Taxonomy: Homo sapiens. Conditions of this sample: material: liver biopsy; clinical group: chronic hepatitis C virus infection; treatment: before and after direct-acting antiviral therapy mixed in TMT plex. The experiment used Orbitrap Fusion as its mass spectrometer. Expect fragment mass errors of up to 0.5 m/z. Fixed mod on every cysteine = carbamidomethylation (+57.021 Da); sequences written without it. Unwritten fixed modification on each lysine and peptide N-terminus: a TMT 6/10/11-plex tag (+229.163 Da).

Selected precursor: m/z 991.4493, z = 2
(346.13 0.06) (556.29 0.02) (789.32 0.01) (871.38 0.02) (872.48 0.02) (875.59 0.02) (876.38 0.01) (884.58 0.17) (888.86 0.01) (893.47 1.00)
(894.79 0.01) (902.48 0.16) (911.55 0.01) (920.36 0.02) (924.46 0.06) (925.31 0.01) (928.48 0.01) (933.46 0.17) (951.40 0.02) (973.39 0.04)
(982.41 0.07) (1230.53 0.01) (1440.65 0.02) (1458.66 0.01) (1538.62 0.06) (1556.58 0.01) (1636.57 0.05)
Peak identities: -
Putative peptide: unidentified